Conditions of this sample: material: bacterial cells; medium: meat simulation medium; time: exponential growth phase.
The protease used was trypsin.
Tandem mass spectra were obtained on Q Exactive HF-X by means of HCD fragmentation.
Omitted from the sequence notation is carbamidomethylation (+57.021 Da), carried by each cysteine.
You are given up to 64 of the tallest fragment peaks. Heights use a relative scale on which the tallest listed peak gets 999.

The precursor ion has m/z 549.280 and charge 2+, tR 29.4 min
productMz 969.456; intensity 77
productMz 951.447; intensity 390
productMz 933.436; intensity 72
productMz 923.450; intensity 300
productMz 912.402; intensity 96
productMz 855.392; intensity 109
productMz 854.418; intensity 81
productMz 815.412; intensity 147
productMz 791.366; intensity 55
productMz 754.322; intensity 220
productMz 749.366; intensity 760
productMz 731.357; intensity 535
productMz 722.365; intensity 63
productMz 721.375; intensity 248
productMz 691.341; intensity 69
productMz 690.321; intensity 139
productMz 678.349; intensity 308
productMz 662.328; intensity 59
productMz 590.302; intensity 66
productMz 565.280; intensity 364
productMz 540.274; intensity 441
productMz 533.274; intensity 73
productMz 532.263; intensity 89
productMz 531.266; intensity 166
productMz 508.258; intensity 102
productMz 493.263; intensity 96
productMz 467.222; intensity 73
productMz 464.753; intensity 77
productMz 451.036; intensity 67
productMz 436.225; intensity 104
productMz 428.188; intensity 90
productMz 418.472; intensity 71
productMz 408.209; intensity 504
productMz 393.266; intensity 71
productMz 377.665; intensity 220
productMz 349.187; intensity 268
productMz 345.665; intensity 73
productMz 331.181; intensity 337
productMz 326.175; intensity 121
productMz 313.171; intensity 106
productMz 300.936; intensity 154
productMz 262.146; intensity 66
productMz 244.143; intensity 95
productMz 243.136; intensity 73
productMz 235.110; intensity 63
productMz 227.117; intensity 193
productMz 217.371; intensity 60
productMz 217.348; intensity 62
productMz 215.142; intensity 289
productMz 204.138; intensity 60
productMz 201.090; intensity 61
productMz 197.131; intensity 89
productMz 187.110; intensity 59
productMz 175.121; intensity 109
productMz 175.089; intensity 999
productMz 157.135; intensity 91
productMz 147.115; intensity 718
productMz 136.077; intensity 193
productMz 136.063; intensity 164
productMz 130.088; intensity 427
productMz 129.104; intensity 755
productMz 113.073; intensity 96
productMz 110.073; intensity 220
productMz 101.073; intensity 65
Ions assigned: [(147.115, "y_1 +K"), (349.187, "y_2 +W[Oxidation]"), (436.225, "y_3 +S"), (533.274, "y_4 +P"), (590.302, "y_5 +G"), (691.341, "y_6 +T"), (854.418, "y_7 +Y"), (244.143, "b_2 +SR"), (508.258, "b_4 +YT"), (565.280, "b_5 +G"), (662.328, "b_6 +P"), (749.366, "b_7 +S"), (951.447, "b_8 +W[Oxidation]"), (129.104, "y_1-18"), (130.088, "y_1-17"), (331.181, "y_2-18"), (227.117, "b_2-17"), (731.357, "b_7-18"), (933.436, "b_8-18"), (467.222, "b_8-18^2"), (721.375, "a_7"), (923.450, "a_8"), (540.274, "p-18^2"), (136.077, "imm(Y)")]
Proposed sequence: SRYTGPSW[Oxidation]K, probability 90%
Modifications: oxidation on W8
Monoisotopic mass: 1096.5302 Da
Matched intensity: 54%
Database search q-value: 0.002
Measured neutral mass: 1096.545 Da
Order taken from the database: S1-R2